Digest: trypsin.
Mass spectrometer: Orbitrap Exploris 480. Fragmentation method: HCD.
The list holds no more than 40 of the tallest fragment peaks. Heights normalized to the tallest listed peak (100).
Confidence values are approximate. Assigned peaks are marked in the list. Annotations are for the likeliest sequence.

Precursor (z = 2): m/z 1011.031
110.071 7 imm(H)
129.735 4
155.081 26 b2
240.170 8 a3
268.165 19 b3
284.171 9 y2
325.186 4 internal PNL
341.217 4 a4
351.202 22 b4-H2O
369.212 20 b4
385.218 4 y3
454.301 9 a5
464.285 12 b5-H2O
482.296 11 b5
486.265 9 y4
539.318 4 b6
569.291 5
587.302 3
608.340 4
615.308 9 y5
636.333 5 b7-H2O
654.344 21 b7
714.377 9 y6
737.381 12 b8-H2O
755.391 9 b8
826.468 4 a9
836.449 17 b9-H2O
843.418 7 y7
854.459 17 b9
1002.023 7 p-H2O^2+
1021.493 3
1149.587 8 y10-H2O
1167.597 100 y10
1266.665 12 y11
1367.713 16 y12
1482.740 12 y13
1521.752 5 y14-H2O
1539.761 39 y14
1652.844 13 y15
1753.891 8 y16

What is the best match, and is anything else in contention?
PGITLGDTVPNLEVETTHK (99%)

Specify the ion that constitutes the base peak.
The peak at m/z 1167.597 belongs to y10, i.e. the last 10 residues (PNLEVETTHK), charge 1+.

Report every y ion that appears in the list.
y2, y3, y4, y5, y6, y7, y10, y11, y12, y13, y14, y15 and y16.

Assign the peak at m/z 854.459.
m/z 854.459, ion b9, the first 9 residues (PGITLGDTV), charge 1+.

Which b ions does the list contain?
b2, b3, b4, b5, b6, b7, b8 and b9.